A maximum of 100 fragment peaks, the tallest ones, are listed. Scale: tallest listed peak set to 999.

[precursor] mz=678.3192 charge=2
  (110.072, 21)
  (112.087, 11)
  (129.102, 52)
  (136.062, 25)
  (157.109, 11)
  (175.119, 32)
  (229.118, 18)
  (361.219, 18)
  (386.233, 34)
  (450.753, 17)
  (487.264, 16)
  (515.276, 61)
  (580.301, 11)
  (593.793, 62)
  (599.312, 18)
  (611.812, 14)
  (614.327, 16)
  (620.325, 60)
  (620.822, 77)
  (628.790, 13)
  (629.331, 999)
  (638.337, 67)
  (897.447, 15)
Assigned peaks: 175.119 [y1], 361.219 [y3], 628.790 [y10^2+], 229.118 [b2], 157.109 [y1-H2O], 487.264 [y5-H3PO4], 386.233 [y7-H3PO4^2+], 450.753 [y8-H3PO4^2+], 515.276 [y9-H3PO4^2+], 897.447 [b8-H3PO4], 629.331 [p-H3PO4^2+], 112.087 [immonium R-NH3]
Possible sequences:
1) VEEEKRGS(ph)VSR, fairly high, 95%
Mods: phosphorylation on S8
Error: -0.3 ppm
Explained intensity: 75%
Bond coverage: 4 of 10
Organism: Homo sapiens
Observed mass: 1354.624 Da

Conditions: Material from Homo sapiens was analysed. Sample details: material: cultured cells (cell line). Note that the instrument was Q Exactive HF.